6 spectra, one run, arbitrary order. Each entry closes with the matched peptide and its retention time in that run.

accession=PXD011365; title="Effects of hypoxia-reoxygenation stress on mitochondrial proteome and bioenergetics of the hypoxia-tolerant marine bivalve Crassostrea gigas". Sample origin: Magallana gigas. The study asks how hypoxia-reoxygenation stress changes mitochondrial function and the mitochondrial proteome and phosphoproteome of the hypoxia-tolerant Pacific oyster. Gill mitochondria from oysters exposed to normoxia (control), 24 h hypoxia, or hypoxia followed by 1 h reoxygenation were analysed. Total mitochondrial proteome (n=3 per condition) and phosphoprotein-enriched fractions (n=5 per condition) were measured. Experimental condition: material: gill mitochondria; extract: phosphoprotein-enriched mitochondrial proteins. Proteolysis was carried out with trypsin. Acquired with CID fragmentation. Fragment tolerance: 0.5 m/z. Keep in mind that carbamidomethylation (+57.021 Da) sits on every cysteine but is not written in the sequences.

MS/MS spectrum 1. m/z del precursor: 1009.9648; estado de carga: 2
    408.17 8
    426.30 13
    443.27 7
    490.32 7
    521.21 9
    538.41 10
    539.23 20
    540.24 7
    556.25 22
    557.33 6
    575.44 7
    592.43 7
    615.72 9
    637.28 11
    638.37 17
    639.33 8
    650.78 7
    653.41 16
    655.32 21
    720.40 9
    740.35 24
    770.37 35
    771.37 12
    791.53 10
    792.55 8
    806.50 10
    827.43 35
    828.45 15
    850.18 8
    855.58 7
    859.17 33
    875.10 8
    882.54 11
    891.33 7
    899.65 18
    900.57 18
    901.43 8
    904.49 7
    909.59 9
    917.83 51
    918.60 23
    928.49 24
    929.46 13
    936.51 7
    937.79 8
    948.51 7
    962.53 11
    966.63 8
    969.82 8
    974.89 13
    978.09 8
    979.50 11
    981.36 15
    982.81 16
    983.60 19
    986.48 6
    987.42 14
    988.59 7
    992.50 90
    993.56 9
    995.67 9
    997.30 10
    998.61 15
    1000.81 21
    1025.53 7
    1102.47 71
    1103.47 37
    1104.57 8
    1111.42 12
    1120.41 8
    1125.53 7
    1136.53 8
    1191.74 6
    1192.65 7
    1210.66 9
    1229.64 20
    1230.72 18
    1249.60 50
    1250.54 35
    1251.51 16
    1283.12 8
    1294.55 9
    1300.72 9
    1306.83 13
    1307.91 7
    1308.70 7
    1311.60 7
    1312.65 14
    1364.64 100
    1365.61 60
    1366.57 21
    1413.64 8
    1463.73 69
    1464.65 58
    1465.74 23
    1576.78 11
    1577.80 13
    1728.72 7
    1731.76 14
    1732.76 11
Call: SPSGNIVDFSSTSSYSDLR
Conf.: 99%
Annotated peaks:
443.27: b5
490.32: y4
539.23: b6-17
540.24: b6-17 13C
556.25: b6
557.33: b6 13C
637.28: b7-18
638.37: b7-17
639.33: b7-17 13C
653.41: y5
655.32: b7
740.35: y6
770.37: b8
771.37: b8 13C
827.43: y7
828.45: y7 13C
917.83: y17(2+)
928.49: y8
929.46: y8 13C
966.63: y18(2+)
986.48: b10-18
987.42: b10-17
988.59: b10-17 13C
1102.47: y10
1103.47: y10 13C
1192.65: b12
1249.60: y11
1250.54: y11 13C
1364.64: y12
1365.61: y12 13C
1463.73: y13
1464.65: y13 13C
1576.78: y14
1577.80: y14 13C
1731.76: b17
1732.76: b17 13C
Eluted at 99.8 min

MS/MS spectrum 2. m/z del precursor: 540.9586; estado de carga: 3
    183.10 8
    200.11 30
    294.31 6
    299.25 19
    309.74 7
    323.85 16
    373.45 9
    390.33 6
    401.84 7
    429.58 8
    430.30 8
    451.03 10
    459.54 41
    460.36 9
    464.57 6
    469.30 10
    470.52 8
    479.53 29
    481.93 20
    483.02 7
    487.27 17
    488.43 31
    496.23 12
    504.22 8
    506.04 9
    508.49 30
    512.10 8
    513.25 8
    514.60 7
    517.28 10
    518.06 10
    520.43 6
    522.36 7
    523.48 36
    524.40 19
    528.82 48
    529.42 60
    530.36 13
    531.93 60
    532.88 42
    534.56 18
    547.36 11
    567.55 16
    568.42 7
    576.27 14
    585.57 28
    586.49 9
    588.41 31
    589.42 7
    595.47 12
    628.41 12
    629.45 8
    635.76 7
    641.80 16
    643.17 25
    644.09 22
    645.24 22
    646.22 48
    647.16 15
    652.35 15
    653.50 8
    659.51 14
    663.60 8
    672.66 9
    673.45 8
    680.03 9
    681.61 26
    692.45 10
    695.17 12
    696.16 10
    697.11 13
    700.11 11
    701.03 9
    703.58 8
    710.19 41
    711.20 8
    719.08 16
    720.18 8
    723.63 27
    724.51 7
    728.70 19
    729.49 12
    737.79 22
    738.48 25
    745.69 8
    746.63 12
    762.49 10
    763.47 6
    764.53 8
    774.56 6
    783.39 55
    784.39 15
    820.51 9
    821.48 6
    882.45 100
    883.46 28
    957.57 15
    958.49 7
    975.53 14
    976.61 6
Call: LAFNTVGGDSATNILK
Conf.: 99%
Annotated peaks:
373.45: y3
459.54: y9(2+)
469.30: y4-18
481.93: b10(2+)
487.27: y4
488.43: y10(2+)
517.28: b11(2+)
547.36: b5
588.41: y5
589.42: y5 13C
628.41: b6-18
646.22: b6
647.16: b6 13C
659.51: y6
681.61: b14(2+)
719.08: y14(2+)
737.79: b15(2+)
746.63: y7
975.53: y10
976.61: y10 13C
Eluted at 96.7 min

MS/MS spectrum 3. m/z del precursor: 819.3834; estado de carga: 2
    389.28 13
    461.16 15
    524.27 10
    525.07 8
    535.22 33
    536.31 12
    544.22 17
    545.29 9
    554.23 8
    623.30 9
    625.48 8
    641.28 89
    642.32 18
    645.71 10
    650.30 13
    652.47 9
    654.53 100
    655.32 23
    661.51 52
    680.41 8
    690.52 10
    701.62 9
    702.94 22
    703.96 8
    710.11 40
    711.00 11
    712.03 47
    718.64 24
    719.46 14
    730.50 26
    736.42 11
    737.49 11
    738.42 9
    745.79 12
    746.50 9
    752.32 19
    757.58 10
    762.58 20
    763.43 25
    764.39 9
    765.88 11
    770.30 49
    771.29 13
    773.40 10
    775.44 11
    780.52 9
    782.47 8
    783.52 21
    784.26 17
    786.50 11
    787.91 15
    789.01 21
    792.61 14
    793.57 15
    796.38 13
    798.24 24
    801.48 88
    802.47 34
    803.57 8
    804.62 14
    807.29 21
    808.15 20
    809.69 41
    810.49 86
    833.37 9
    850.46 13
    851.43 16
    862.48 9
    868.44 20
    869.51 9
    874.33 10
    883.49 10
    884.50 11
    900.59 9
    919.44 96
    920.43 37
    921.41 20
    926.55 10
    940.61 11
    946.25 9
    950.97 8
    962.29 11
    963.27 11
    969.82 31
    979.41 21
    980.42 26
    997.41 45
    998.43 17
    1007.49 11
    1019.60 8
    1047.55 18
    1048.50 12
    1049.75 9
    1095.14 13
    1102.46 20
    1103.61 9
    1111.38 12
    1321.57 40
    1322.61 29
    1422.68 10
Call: SQTPLNNIEPHQME
Conf.: 99%
Annotated peaks:
544.22: y4
623.30: b6-18
641.28: y5 or b6
661.51: y11(2+)
680.41: b12(2+)
712.03: y12(2+)
770.30: y6
771.29: y6 13C
810.49: precursor-18(2+)
850.46: b8-18
851.43: b8-17
868.44: b8
869.51: b8 13C
883.49: y7
979.41: b9-18 or y8-18
980.42: b9-17 or y8-17
997.41: y8
998.43: y8 13C
1111.38: y9
1321.57: y11
1322.61: y11 13C
1422.68: y12
Eluted at 69.1 min

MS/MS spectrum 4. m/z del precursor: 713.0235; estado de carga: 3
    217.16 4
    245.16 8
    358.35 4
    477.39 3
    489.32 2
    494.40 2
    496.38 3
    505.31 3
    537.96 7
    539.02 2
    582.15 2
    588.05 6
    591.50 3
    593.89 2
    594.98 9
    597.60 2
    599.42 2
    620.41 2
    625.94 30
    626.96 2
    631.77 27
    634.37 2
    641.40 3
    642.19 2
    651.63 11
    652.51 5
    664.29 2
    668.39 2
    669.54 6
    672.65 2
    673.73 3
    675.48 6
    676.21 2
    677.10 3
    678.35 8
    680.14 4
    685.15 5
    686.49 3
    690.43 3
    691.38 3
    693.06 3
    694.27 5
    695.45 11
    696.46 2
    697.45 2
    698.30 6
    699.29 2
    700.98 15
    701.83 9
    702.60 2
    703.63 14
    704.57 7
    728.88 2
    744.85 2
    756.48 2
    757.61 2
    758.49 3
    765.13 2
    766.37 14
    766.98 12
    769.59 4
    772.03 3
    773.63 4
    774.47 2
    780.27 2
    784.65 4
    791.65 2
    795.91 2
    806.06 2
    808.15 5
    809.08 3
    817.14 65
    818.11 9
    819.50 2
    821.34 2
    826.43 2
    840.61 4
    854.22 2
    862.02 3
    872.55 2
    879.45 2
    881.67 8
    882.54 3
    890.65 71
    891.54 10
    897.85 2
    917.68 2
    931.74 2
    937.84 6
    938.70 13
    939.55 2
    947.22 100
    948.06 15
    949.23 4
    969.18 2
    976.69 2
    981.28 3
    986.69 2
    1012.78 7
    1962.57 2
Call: IMLFTNNDNPHAGAPQLQR
Conf.: 99%
Annotated peaks:
217.16: a2
245.16: b2
358.35: b3
505.31: b4
537.96: y10(2+)
594.98: y11(2+)
625.94: y17-18(3+)
631.77: y17(3+)
641.40: y5
685.15: b12(2+)
695.45: y6-17
696.46: y6-17 13C
766.37: y14(2+)
769.59: y7
817.14: y15(2+)
840.61: y8
890.65: y16(2+)
947.22: y17(2+)
1012.78: y18(2+)
Eluted at 77.9 min

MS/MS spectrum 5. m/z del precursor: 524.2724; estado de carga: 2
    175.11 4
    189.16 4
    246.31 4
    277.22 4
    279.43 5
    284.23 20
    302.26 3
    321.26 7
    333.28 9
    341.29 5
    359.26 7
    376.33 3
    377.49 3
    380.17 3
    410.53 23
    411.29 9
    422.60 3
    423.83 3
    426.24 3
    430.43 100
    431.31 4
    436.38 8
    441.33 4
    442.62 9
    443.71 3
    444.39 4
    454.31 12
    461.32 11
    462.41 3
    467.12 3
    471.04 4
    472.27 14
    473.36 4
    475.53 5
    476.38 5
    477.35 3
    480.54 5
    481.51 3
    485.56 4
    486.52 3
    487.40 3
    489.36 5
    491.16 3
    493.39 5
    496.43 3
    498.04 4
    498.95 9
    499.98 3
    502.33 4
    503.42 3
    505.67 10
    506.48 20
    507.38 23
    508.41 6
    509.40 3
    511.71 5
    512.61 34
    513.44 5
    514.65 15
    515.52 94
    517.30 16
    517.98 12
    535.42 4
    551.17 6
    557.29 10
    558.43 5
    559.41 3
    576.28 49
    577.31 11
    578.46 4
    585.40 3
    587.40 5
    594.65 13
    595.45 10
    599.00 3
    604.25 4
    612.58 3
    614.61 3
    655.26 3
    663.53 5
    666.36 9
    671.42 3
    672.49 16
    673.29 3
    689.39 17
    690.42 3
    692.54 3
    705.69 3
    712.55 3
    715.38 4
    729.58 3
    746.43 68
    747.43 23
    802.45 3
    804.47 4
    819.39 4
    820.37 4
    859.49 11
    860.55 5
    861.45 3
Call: STIGLDQSAR
Conf.: 99%
Annotated peaks:
175.11: y1
189.16: b2
284.23: b3-18
302.26: b3
333.28: y3
341.29: b4-18
359.26: b4
430.43: y8(2+)
454.31: b5-18
461.32: y4
462.41: y4 13C
472.27: b5
473.36: b5 13C
515.52: precursor-18(2+)
576.28: y5
577.31: y5 13C
587.40: b6
689.39: y6
690.42: y6 13C
715.38: b7
746.43: y7
747.43: y7 13C
802.45: b8
859.49: y8
860.55: y8 13C
Eluted at 39.2 min

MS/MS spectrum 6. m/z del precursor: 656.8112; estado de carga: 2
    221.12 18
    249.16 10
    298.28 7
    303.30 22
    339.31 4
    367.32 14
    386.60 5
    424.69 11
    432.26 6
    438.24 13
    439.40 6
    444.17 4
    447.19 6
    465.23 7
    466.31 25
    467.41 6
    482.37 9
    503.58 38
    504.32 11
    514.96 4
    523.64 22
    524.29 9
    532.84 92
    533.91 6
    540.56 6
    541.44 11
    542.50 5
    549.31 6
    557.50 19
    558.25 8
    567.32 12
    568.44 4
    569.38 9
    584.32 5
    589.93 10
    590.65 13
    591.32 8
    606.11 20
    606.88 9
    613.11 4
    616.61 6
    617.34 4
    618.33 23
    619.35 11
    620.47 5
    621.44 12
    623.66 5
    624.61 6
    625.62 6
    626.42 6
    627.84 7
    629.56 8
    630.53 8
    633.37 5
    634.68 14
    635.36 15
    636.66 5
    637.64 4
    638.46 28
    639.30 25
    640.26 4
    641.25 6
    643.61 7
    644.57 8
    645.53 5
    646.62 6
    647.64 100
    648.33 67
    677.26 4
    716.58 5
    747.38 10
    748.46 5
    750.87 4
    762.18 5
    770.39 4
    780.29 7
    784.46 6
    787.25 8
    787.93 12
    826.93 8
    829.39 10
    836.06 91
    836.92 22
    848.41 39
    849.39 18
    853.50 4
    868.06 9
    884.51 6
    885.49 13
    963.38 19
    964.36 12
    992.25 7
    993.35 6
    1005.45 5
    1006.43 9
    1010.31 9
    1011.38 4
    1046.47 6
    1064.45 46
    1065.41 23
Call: TFTDTEWEKR
Conf.: 99%
Annotated peaks:
221.12: a2
249.16: b2
303.30: y2
424.69: y6(2+)
432.26: y3
447.19: b4-18
465.23: b4
482.37: y7(2+)
532.84: y8(2+)
618.33: y4
619.35: y4 13C
647.64: precursor-18(2+)
677.26: b6-18
747.38: y5
748.46: y5 13C
848.41: y6
849.39: y6 13C
963.38: y7
964.36: y7 13C
1010.31: b8
1011.38: b8 13C
1046.47: y8-18
1064.45: y8
1065.41: y8 13C
Eluted at 54.5 min